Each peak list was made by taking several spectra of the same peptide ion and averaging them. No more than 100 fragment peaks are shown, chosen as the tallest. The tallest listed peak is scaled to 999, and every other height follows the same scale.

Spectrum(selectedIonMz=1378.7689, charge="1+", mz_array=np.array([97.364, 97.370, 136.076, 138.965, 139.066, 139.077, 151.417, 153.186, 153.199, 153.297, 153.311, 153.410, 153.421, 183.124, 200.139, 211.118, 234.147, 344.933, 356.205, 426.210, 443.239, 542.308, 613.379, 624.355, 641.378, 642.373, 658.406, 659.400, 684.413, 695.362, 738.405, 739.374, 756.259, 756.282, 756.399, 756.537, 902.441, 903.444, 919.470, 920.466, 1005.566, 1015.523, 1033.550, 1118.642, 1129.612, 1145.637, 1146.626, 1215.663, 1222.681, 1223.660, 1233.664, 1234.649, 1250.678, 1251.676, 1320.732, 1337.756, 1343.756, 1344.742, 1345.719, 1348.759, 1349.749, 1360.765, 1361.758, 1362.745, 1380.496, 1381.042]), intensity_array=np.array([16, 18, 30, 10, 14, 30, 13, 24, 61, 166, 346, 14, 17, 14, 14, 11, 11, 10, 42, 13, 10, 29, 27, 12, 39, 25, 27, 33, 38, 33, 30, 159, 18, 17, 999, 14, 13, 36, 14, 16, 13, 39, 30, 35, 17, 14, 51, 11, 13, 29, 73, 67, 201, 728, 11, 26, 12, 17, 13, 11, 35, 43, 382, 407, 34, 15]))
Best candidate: RAQSVVDYLISK, probability 0.99
Theoretical neutral mass: 1377.7616 Da
Source protein: Outer membrane protein A (ompA, P0A910)
Order not shown by the fragments: A2-Q3, S11-K12
Matched peaks: 136.076 (imm(Y)) | 234.147 (y2) | 356.205 (b3) | 443.239 (b4) | 542.308 (b5) | 613.379 (a6) | 624.355 (b6-NH3) | 641.378 (b6) | 642.373 (b6 iso1) | 738.405 (y6) | 739.374 (b7-NH3) | 756.399 (b7) | 902.441 (b8-NH3) | 919.470 (b8) | 920.466 (b8 iso1) | 1005.566 (y9-H2O) | 1015.523 (b9-NH3) | 1145.637 (b10) | 1222.681 (y11) | 1360.765 (precursor-H2O) | 1361.758 (precursor-NH3) | 1362.745 (precursor-NH3 iso1)

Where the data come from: In terms of species, the sample is from Escherichia coli. How were the ions fragmented? By HCD.